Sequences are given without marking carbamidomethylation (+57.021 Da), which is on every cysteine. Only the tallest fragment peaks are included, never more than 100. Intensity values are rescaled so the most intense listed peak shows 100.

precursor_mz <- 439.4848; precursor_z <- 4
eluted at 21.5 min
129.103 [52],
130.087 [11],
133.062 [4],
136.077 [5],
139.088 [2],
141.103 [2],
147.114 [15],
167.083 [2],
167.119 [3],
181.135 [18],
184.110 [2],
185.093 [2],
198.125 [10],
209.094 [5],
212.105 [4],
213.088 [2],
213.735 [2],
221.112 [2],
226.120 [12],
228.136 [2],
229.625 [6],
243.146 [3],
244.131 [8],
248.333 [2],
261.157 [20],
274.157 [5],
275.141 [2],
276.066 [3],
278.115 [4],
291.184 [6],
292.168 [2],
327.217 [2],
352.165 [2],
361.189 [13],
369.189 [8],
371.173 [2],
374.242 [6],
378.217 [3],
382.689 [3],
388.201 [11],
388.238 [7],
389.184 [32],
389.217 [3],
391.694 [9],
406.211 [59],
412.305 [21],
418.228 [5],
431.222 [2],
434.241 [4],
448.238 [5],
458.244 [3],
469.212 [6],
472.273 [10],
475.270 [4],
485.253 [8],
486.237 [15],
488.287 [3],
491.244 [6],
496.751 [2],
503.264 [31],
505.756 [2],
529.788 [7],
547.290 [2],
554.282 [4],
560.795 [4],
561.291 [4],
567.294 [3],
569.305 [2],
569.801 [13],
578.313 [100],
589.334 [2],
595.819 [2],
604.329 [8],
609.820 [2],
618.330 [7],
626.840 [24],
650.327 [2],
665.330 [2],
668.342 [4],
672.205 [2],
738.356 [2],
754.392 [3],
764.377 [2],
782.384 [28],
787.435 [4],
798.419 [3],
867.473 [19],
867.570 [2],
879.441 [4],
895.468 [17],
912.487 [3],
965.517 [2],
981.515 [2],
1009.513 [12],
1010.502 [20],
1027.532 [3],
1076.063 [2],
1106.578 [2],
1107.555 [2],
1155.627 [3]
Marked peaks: {"147.114": "y1 +K", "261.157": "y2 +N", "374.242": "y3 +L", "488.287": "y4 +N", "589.334": "y5 +T", "787.435": "y7 +PT", "472.273": "y8^2+ +R", "529.788": "y9^2+ +D", "1155.627": "y10 +P", "578.313": "y10^2+", "626.840": "y11^2+ +P", "418.228": "y11^3+", "292.168": "b2 +KY", "406.211": "b3 +N", "503.264": "b4 +P", "129.103": "y1-18", "130.087": "y1-17", "243.146": "y2-18", "244.131": "y2-17", "569.305": "y10-18^2+", "569.801": "y10-17^2+", "618.330": "y11-17^2+", "274.157": "b2-18", "275.141": "b2-17", "388.201": "b3-18", "389.184": "b3-17", "485.253": "b4-18", "486.237": "b4-17", "378.217": "a3", "475.270": "a4", "184.110": "int NP-28", "185.093": "int PD-28", "212.105": "int NP", "213.088": "int PD", "228.136": "int NL", "278.115": "int YN", "369.189": "int PDR", "567.294": "int PDRPT", "668.342": "int PDRPTT", "136.077": "imm(Y)"}
Suggested sequence: KYNPPPDRPTTNLNK
Probability: 99%
PTMs: none; Calculated mass: 1753.9111 Da; Intensity explained: 60%; Source protein: Chromodomain-helicase-DNA-binding protein Mi-2 homolog isoform X1 (LOC113504594, A0A7E5WPT3); Location: 704-718

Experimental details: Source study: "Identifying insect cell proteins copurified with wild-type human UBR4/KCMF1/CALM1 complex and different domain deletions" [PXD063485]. The sample material stems from Trichoplusia ni. Sample details: strain: High Five cells; material: purified recombinant human UBR4/KCMF1/CALM1 complex with copurified insect proteins; extract: HisTrap affinity and size-exclusion purification. Enzymatic digestion was performed using trypsin. For these measurements the instrument was Orbitrap Exploris 480 and fragmentation was done by HCD.